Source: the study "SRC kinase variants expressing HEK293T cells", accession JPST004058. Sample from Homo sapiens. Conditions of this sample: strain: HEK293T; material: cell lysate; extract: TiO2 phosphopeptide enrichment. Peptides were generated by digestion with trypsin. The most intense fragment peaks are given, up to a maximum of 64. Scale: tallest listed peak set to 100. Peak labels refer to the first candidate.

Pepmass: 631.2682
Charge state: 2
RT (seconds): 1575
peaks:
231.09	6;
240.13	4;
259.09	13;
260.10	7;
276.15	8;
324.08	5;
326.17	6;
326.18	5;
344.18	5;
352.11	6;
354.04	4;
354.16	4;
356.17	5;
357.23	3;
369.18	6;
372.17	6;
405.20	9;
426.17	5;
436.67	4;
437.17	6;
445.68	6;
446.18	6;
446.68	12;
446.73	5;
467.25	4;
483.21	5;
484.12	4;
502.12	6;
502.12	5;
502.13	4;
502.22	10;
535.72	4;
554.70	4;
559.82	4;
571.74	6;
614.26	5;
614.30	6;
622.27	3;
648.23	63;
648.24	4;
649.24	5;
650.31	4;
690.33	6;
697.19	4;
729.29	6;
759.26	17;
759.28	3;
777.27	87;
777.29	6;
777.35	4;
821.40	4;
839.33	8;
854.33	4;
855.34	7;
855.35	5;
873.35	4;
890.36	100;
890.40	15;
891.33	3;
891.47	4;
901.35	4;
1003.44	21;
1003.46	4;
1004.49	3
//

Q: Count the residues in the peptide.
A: Residue count: 9.

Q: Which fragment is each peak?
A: 890.36 y6, 777.27 y5, 648.23 y4, 1003.44 y7, 759.26 y5-18, 259.09 b2, 502.22 y7^2, 405.20 y3, 839.33 b6-18, 276.15 y2, 437.17 y6-17^2, 372.17 b3, 231.09 a2, 614.30 b5, 445.68 y6^2, 502.12 int. EY(ph)E, 344.18 a3, 436.67 y6-18^2, 467.25 b4-18, 354.16 b3-18, 622.27 precursor-18^2

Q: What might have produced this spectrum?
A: EELLEY(ph)EEK (99%)